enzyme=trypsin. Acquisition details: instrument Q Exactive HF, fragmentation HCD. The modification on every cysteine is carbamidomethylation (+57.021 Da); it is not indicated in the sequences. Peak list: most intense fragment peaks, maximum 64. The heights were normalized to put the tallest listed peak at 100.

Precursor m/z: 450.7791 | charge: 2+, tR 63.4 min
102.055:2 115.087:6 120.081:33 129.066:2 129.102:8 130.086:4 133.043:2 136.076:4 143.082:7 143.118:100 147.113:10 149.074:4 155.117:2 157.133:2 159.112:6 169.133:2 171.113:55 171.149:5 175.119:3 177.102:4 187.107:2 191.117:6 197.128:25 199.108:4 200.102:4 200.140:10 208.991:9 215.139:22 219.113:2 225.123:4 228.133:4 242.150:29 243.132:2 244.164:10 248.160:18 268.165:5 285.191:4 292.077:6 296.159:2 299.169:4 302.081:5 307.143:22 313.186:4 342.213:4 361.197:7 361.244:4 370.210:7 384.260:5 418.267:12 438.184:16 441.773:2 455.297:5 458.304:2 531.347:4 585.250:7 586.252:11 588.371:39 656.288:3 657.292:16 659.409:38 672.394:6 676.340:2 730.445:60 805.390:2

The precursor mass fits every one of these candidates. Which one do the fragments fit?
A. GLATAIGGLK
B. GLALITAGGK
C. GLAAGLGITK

GLAAGLGITK (C). Tally of matched b and y ions: 6 for A, 5 for B and 12 for C.

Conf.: 0.99
Annotated peaks: internal AA-CO (115.087), internal AG (129.066), y1-H2O+ (129.102), y1-NH3+ (130.086), internal AA (143.082), a2+ (143.118), y1+ (147.113), b2+ (171.113), internal IT-H2O (197.128), internal AAG (200.102), internal IT (215.139), internal GLG (228.133), b3+ (242.150), y2+ (248.160), a4+ (285.191), internal AGLG (299.169), b4+ (313.186), a5+ (342.213), y3+ (361.244), b5+ (370.210), y4+ (418.267), parent-H2O++ (441.773), y5+ (531.347), y6+ (588.371), y7+ (659.409), y8+ (730.445)